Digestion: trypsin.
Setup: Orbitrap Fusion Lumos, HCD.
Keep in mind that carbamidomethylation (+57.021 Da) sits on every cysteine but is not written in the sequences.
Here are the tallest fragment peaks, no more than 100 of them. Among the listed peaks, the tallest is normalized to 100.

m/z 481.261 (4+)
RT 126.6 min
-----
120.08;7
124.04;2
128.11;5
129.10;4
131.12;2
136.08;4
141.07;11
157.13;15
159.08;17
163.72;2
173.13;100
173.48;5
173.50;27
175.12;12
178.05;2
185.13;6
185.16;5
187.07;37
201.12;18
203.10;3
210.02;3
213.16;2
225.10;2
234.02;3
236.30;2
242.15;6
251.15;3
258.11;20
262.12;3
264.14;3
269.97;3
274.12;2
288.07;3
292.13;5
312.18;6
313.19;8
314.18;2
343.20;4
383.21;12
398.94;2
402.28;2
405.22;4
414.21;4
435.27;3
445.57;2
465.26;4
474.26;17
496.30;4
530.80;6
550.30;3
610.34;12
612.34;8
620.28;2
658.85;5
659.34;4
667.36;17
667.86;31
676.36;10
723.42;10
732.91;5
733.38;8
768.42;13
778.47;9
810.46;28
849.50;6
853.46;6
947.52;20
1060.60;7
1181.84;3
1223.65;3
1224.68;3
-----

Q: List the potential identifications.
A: SIGEAIQYLHSINIAHR - secure

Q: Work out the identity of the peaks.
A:
y1 175.12
y2 312.18
y3 383.21
y4 496.30
y5 610.34
y6 723.42
y7 810.46
y8 947.52
y8++ 474.26
y9 1060.60
y9++ 530.80
y10 1223.65
y10++ 612.34
y11++ 676.36
y12++ 732.91
y13++ 768.42
b2 201.12
y8-H2O++ 465.26
y11-H2O++ 667.36
y11-NH3++ 667.86
a2 173.13
internal AI-CO 157.13
internal GE-CO 159.08
internal AI 185.13
internal GE 187.07
internal HS 225.10
internal IQ 242.15
internal LH 251.15
internal GEA 258.11
internal QY-CO 264.14
internal QY 292.13
internal AIQ 313.19
internal IQY 405.22
internal YLH 414.21
immonium Y 136.08

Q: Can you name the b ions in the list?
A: b2.